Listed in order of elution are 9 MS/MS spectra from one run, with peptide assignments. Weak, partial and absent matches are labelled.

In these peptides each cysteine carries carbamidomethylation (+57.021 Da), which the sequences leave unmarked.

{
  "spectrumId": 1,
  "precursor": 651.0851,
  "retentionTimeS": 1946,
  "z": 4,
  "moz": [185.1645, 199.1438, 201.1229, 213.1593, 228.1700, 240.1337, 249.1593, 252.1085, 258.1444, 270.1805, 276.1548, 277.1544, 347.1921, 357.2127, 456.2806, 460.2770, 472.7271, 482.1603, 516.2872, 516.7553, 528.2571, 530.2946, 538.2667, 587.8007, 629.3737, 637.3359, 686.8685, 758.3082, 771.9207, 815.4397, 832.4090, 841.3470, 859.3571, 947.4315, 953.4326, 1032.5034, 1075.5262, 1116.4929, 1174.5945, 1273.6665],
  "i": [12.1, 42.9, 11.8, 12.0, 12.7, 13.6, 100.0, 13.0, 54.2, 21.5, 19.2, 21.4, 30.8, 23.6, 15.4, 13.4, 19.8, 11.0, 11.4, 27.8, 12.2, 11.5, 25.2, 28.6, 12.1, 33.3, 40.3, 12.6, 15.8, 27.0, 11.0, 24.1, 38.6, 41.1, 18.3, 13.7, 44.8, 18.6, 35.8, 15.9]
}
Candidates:
#1 YLGGHN[+0.9840]DTISGIVVVKDNEEIAEK [0.95]
Ions assigned: 276.1548 (y2), 347.1921 (y3), 460.2770 (y4), 832.4090 (y7), 947.4315 (y8), 1075.5262 (y9), 538.2667 (y9++), 1174.5945 (y10), 587.8007 (y10++), 1273.6665 (y11), 637.3359 (y11++), 686.8685 (y12++), 771.9207 (y14++), 815.4397 (y15++), 277.1544 (b2), 528.2571 (b5), 758.3082 (b7), 859.3571 (b8), 1116.4929 (b11), 258.1444 (y2-H2O), 841.3470 (b8-H2O), 249.1593 (a2), 185.1645 (internal IV-CO), 199.1438 (internal VV), 201.1229 (internal IS), 213.1593 (internal IV), 228.1700 (internal VK), 252.1085 (internal GGH), 270.1805 (internal GIV), 357.2127 (internal SGIV)

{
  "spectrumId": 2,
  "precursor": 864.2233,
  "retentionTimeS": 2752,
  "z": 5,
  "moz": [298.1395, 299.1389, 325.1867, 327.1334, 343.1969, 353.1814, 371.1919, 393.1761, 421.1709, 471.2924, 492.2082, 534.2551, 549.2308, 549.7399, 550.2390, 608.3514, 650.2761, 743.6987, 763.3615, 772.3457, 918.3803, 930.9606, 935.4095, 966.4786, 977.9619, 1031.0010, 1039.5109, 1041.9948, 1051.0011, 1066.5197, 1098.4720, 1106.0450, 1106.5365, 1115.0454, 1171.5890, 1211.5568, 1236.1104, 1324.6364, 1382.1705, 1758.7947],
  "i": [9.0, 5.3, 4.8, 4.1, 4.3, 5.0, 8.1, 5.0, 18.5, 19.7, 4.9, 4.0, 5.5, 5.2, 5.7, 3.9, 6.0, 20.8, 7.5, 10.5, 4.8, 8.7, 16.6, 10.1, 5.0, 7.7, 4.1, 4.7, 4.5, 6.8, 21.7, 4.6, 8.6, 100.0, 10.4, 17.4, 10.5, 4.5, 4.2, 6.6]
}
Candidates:
#1 GDKDENLYYIITGAYQEIPAEAGYFHATYRQEHPVQK via the M+2 peak [0.80]
#2 GDKDENLYYIITGAYQ[+0.9840]EIPAEAGYFHATYRQEHPVQK via the M+1 peak [0.10]
Deamidation and a 13C precursor both add about 1 Da.
Ions assigned, assuming the first: 471.2924 (y4), 608.3514 (y5), 930.9606 (y15++), 966.4786 (y16++), 1031.0010 (y17++), 1066.5197 (y18++), 1115.0454 (y19++), 743.6987 (y19+++), 1171.5890 (y20++), 1236.1104 (y21++), 772.3457 (b7), 935.4095 (b8), 1098.4720 (b9), 549.7399 (b9++), 1211.5568 (b10), 1324.6364 (b11), 1106.0450 (y19-H2O++), 1106.5365 (y19-NH3++), 918.3803 (b8-NH3), 298.1395 (internal PAE), 299.1389 (internal YY-CO), 325.1867 (internal PVQ), 327.1334 (internal YY), 343.1969 (internal ITGA), 353.1814 (internal QEI-H2O), 371.1919 (internal QEI), 393.1761 (internal TGAY), 421.1709 (internal YQE), 492.2082 (internal AYQE), 534.2551 (internal YQEI), 550.2390 (b9++ isotope)

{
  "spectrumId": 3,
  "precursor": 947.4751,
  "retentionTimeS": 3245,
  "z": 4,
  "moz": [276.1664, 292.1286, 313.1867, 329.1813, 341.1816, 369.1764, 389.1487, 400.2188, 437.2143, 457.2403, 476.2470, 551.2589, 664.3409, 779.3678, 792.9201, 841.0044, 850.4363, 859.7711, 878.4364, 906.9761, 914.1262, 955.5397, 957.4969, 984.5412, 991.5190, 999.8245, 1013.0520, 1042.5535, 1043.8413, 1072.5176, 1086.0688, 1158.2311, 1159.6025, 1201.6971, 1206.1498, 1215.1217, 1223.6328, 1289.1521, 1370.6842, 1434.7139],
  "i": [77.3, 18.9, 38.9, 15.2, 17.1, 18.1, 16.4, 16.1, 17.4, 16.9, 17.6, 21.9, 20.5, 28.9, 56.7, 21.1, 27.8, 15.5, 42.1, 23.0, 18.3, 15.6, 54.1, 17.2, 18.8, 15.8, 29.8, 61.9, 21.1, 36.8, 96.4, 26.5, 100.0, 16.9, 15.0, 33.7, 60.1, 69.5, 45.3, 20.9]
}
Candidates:
#1 LAQSGLSMEQYMQFSGLTLDKLEEQVRPEAETR via the M+2 peak [0.98]
Ions assigned: 276.1664 (y2), 476.2470 (y4), 792.9201 (y13++), 850.4363 (y14++), 906.9761 (y15++), 1042.5535 (y18++), 1086.0688 (y19++), 1159.6025 (y20++), 1223.6328 (y21++), 1289.1521 (y22++), 859.7711 (y22+++), 1370.6842 (y23++), 914.1262 (y23+++), 1434.7139 (y24++), 999.8245 (y25+++), 1072.5176 (y27+++), 1158.2311 (y30+++), 313.1867 (b3), 400.2188 (b4), 457.2403 (b5), 1215.1217 (y21-NH3++), 292.1286 (internal QY), 389.1487 (internal MEQ)

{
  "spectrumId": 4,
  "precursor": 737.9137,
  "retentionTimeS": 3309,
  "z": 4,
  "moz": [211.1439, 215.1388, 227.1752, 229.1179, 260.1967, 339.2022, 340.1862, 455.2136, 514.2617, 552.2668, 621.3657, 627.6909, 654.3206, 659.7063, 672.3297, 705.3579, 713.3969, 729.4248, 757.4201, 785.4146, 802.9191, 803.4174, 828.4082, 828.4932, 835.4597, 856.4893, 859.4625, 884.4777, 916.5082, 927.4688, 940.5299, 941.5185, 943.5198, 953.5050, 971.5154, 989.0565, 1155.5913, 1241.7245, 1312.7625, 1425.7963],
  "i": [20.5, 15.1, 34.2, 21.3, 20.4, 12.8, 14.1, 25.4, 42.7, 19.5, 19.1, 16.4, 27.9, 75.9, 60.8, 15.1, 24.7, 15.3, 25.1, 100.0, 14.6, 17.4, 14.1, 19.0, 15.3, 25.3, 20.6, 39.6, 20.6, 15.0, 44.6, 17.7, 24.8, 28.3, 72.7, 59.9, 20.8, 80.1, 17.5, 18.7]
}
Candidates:
#1 RLEDGTLVSPPLEDLAPFLPREEIIK via the M+1 peak [0.90]
Ions assigned: 260.1967 (y2), 1241.7245 (y10), 621.3657 (y10++), 1312.7625 (y11), 835.4597 (y14++), 940.5299 (y16++), 989.0565 (y17++), 659.7063 (y17+++), 514.2617 (b4), 672.3297 (b6), 785.4146 (b7), 884.4777 (b8), 971.5154 (b9), 654.3206 (b6-H2O), 953.5050 (b9-H2O), 757.4201 (a7), 856.4893 (a8), 943.5198 (a9), 211.1439 (internal PL), 215.1388 (internal TL), 227.1752 (internal II), 229.1179 (internal DL), 340.1862 (internal PLE), 455.2136 (internal PLED), 552.2668 (internal PPLED)

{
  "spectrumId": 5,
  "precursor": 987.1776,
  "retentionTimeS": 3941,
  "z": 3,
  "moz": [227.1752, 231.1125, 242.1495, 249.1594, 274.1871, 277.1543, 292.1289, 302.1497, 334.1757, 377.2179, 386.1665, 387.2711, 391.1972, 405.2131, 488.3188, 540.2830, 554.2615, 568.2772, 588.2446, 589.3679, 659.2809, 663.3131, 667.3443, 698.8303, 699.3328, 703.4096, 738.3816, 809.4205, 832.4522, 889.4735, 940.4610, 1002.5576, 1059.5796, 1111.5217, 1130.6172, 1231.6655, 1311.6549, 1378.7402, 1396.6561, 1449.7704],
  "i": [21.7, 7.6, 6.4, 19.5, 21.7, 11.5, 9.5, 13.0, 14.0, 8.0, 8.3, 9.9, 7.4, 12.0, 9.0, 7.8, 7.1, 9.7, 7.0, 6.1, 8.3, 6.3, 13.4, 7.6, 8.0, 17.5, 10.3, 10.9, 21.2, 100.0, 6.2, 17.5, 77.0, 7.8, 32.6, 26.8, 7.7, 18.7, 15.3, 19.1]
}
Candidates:
#1 YIGAYVAAMNGVDAIAFTAGIGENTTIVR via the M+1 peak [0.99]
Ions assigned: 274.1871 (y2), 387.2711 (y3), 488.3188 (y4), 589.3679 (y5), 703.4096 (y6), 832.4522 (y7), 889.4735 (y8), 1002.5576 (y9), 1059.5796 (y10), 1130.6172 (y11), 1231.6655 (y12), 1378.7402 (y13), 1449.7704 (y14), 277.1543 (b2), 334.1757 (b3), 405.2131 (b4), 568.2772 (b5), 667.3443 (b6), 738.3816 (b7), 809.4205 (b8), 940.4610 (b9), 1111.5217 (b11), 1396.6561 (b14), 249.1594 (a2), 377.2179 (a4), 540.2830 (a5), 242.1495 (internal IGA), 292.1289 (internal GAY), 386.1665 (internal NGVD), 391.1972 (internal GAYV)

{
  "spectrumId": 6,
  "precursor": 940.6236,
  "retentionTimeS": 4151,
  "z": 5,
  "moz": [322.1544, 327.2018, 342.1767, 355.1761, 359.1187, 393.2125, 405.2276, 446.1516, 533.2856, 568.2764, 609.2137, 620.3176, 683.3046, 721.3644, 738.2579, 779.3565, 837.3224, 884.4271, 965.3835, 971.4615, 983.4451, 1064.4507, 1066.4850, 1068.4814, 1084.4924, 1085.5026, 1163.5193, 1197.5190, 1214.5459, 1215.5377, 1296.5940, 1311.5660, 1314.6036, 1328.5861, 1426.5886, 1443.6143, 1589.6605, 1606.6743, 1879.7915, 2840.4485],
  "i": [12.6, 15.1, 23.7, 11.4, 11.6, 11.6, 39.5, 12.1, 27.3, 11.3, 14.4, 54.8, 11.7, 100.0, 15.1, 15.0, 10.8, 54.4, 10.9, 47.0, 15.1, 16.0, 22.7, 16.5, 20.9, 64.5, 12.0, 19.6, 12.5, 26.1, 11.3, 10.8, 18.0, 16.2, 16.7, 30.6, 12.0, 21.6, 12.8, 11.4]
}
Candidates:
#1 YGSLFDATQTMVNQVSDDQYEVQVVSWYDNENSYTSQMVR via the M+2 peak [0.80]
Ions assigned: 405.2276 (y3), 533.2856 (y4), 620.3176 (y5), 721.3644 (y6), 884.4271 (y7), 971.4615 (y8), 1085.5026 (y9), 1214.5459 (y10), 1328.5861 (y11), 1443.6143 (y12), 1606.6743 (y13), 1879.7915 (y15), 568.2764 (b5), 683.3046 (b6), 983.4451 (b9), 1084.4924 (b10), 1215.5377 (b11), 1314.6036 (b12), 1068.4814 (y9-NH3), 1311.5660 (y11-NH3), 1426.5886 (y12-NH3), 1589.6605 (y13-NH3), 1066.4850 (b10-H2O), 1197.5190 (b11-H2O), 1296.5940 (b12-H2O), 327.2018 (internal VQV), 342.1767 (internal VNQ), 359.1187 (internal DDQ), 446.1516 (internal SDDQ)

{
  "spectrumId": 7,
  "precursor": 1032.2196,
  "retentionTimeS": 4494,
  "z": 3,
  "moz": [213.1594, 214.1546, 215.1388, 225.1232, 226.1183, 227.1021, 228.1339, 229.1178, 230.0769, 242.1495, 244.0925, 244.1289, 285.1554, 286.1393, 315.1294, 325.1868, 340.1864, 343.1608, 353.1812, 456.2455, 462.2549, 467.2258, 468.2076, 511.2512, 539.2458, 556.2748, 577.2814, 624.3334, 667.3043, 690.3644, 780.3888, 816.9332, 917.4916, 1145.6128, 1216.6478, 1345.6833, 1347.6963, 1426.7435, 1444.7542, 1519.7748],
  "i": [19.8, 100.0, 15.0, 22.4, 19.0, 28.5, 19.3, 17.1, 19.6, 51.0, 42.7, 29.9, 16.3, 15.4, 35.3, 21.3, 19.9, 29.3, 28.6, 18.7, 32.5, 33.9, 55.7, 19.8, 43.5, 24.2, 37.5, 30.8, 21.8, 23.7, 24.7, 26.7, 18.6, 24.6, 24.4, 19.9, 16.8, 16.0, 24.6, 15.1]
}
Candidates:
#1 QLGADAQLTKPEIGNLVEAIDNLIDKSID via the M+1 peak [0.90]
Ions assigned: 462.2549 (y4), 577.2814 (y5), 690.3644 (y6), 917.4916 (y8), 1145.6128 (y10), 1216.6478 (y11), 1345.6833 (y12), 1444.7542 (y13), 1426.7435 (y27++), 242.1495 (b2), 556.2748 (b6), 229.1178 (y2-H2O), 225.1232 (b2-NH3), 353.1812 (b4-NH3), 467.2258 (b5-H2O), 468.2076 (b5-NH3), 539.2458 (b6-NH3), 667.3043 (b7-NH3), 780.3888 (b8-NH3), 1519.7748 (b15-NH3), 816.9332 (b16-NH3++), 214.1546 (a2), 213.1594 (internal LV), 215.1388 (internal LT), 227.1021 (internal PE), 228.1339 (internal NL), 230.0769 (internal DN), 244.0925 (internal GAD), 244.1289 (internal DK), 285.1554 (internal IGN), 315.1294 (internal DAQ), 340.1864 (internal PEI), 343.1608 (internal IDN), 456.2455 (internal TKPE), 511.2512 (internal PEIGN), 624.3334 (internal PEIGNL)

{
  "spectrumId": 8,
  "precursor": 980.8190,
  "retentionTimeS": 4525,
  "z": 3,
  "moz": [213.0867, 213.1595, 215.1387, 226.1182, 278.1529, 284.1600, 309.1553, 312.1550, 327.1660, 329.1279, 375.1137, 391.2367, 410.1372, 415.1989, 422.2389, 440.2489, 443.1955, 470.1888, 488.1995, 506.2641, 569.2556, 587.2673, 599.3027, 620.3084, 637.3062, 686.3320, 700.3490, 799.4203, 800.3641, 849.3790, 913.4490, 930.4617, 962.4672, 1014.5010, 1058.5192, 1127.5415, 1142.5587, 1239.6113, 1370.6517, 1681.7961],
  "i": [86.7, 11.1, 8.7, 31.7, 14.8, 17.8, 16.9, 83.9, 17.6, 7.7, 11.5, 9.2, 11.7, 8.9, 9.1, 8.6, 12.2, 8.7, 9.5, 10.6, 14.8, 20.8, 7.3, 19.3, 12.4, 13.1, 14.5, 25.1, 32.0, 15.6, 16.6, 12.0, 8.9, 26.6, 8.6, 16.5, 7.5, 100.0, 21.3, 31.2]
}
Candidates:
#1 LSDGDVLVMAGSIPDVMPQTIYMDIMK via the M+1 peak [0.99]
Ions assigned: 278.1529 (y2), 391.2367 (y3), 506.2641 (y4), 637.3062 (y5), 800.3641 (y6), 913.4490 (y7), 1014.5010 (y8), 1142.5587 (y9), 1239.6113 (y10), 620.3084 (y10++), 1370.6517 (y11), 1681.7961 (y14), 488.1995 (b5), 587.2673 (b6), 700.3490 (b7), 799.4203 (b8), 930.4617 (b9), 1058.5192 (b11), 470.1888 (b5-H2O), 569.2556 (b6-H2O), 1127.5415 (b12-H2O), 213.0867 (internal PD), 213.1595 (internal VL), 215.1387 (internal TI), 226.1182 (internal PQ), 309.1553 (internal PQT-H2O), 312.1550 (internal PDV), 327.1660 (internal PQT), 375.1137 (internal SDGD), 410.1372 (internal YMD), 440.2489 (internal PQTI), 443.1955 (internal PDVM)

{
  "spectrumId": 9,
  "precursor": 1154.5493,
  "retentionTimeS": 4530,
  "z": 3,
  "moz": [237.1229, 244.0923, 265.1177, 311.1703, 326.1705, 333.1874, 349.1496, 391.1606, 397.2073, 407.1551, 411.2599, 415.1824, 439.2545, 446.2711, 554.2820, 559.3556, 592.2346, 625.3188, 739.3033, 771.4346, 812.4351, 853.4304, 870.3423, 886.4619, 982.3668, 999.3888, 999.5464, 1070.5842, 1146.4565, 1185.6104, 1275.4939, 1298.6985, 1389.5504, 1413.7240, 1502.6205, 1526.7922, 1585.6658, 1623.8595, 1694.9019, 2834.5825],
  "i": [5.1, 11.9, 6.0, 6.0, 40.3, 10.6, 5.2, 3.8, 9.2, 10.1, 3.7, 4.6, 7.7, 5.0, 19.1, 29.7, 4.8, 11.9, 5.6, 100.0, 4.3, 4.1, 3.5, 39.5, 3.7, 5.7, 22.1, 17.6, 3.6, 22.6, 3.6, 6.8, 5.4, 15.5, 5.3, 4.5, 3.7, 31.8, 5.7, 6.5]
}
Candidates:
#1 NEYGQFMEFENITYAPIDLDAIDPDLLSAR via the M+1 peak [0.99]
Ions assigned: 333.1874 (y3), 446.2711 (y4), 559.3556 (y5), 771.4346 (y7), 886.4619 (y8), 999.5464 (y9), 1070.5842 (y10), 1185.6104 (y11), 1298.6985 (y12), 1413.7240 (y13), 1526.7922 (y14), 1623.8595 (y15), 812.4351 (y15++), 1694.9019 (y16), 244.0923 (b2), 407.1551 (b3), 592.2346 (b5), 739.3033 (b6), 870.3423 (b7), 999.3888 (b8), 1146.4565 (b9), 1275.4939 (b10), 1389.5504 (b11), 1502.6205 (b12), 982.3668 (b8-NH3), 1585.6658 (b13-H2O), 237.1229 (internal TY-CO), 265.1177 (internal TY), 326.1705 (internal PID), 349.1496 (internal YGQ), 391.1606 (internal FEN), 397.2073 (internal APID), 415.1824 (internal DLDA), 439.2545 (internal PIDL), 554.2820 (internal PIDLD), 625.3188 (internal PIDLDA)

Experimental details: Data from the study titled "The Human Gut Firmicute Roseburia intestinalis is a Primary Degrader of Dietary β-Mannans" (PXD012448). organism=Roseburia intestinalis L1-82. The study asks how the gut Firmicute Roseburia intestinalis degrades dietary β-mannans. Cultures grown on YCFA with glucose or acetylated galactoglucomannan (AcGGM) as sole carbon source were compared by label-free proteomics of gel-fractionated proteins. Recorded for this sample: strain: L1-82; genome: PRJNA30005; medium: YCFA with 0.5% glucose; time: mid-exponential phase. The digestion used trypsin. These are HCD spectra acquired on Q Exactive.